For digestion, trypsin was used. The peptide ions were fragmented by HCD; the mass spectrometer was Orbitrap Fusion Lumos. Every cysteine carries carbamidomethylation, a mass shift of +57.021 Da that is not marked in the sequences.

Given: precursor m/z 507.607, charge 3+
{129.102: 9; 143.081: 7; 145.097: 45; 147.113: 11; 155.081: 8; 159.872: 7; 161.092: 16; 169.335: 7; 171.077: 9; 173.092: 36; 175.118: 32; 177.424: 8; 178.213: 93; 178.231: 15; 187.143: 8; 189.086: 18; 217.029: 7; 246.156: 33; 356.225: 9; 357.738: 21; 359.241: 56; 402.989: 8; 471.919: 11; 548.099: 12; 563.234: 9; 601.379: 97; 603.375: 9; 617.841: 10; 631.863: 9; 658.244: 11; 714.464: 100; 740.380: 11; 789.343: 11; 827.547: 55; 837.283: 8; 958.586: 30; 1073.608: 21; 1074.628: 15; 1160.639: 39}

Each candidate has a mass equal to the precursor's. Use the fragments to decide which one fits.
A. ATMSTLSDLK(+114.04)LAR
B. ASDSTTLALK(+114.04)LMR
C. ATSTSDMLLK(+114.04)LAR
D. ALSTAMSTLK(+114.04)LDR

C, which is ATSTSDMLLK(+114.04)LAR. Matches among the b and y ions: 7 for A, 3 for B, 12 for C and 1 for D.

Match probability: 99%
Annotation:
145.097  a2
155.081  b2-H2O
161.092  int(TS-CO)
171.077  int(TS-H2O)
173.092  b2
175.118  y1
189.086  int(TS)
246.156  y2
357.738  y5^2+
359.241  y3
563.234  b6
601.379  y4
714.464  y5
789.343  b8-H2O
827.547  y6
958.586  y7
1073.608  y8
1160.639  y9